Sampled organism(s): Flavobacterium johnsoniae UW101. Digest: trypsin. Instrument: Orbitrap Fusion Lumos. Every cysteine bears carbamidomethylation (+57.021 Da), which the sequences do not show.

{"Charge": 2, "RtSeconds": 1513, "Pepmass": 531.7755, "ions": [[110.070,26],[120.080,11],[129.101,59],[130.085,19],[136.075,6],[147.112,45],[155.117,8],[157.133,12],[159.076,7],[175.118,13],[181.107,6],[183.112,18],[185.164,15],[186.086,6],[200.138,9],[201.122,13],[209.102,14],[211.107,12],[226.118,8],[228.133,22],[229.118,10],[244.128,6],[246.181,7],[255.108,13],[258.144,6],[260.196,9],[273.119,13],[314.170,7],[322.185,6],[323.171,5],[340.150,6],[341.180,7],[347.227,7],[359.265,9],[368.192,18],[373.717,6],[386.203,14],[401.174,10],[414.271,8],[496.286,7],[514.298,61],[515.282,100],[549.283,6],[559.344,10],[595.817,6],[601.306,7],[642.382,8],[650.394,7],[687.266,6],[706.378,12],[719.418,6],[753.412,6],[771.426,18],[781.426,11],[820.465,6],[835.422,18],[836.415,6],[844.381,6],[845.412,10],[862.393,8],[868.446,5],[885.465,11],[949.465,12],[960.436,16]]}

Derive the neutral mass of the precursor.
1061.536 Da, which is the difference m/z − 1.00728 multiplied by 2.

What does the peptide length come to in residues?
Length: 9 residues.

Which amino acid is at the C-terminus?
K, that is, lysine.

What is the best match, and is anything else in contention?
LNEM(+15.99)AELVK
ID confidence: almost certain

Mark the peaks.
147.112 → y1
246.181 → y2
359.265 → y3
559.344 → y5
706.378 → y6
835.422 → y7
949.465 → y8
228.133 → b2
129.101 → y1-H2O
130.085 → y1-NH3
642.382 → y6-CH4SO
771.426 → y7-CH4SO
885.465 → y8-CH4SO
211.107 → b2-NH3
340.150 → b3-NH3
687.266 → b6-NH3
200.138 → a2
314.170 → internal AEL

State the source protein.
S23 ribosomal protein (Fjoh_2269, A5FHM6), residues 100 to 108.

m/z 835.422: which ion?
Ion: y7. m/z: 835.422. Corresponds to the last 7 residues (EMAELVK), charge 1+.

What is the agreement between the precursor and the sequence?
By calculation the m/z is 531.7786, which means an error of -5.9 ppm.

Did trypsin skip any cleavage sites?
No site was missed.